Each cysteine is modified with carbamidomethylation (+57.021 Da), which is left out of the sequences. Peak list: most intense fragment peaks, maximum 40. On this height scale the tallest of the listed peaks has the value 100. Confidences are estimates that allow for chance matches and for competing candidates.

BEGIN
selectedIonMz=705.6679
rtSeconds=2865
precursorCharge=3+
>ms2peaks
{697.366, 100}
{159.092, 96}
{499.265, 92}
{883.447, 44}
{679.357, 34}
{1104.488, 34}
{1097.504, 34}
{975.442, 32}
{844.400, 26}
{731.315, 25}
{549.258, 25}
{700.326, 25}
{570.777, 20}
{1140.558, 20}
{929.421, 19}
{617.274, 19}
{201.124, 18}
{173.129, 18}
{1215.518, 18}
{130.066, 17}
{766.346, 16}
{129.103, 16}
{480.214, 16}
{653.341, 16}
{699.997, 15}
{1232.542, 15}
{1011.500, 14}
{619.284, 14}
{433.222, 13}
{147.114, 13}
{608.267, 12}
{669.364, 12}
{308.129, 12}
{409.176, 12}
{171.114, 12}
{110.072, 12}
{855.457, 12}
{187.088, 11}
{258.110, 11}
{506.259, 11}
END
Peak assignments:
- 697.366: b6
- 159.092: imm W
- 499.265: b4
- 883.447: b7
- 679.357: b6-H2O
- 1104.488: y9
- 975.442: y8
- 844.400: y7
- 731.315: y6
- 700.326: p-NH3^3+ 13C
- 570.777: b9^2+
- 1140.558: b9
- 1215.518: y10-NH3
- 129.103: y1-H2O
- 699.997: p-NH3^3+
- 1232.542: y10
- 1011.500: b8
- 433.222: b7-H2O^2+
- 147.114: y1
- 608.267: y10-NH3^2+
- 110.072: imm H
- 258.110: int(QE)
- 506.259: b8^2+
Rank 1: NRLDPTWQEMLN(deam)HATCK
Confidence: 99%
Mods: deamidation on N12
Error: +6.9 ppm
Cleavages seen: 8 of 16
Neutral mass: 2113.982 Da
Order taken from the database: N1-D4, P5-T6, N12-C16

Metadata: The origin of the sample is Homo sapiens. The protein sample was treated with trypsin for digestion. Precursor fragmentation: HCD.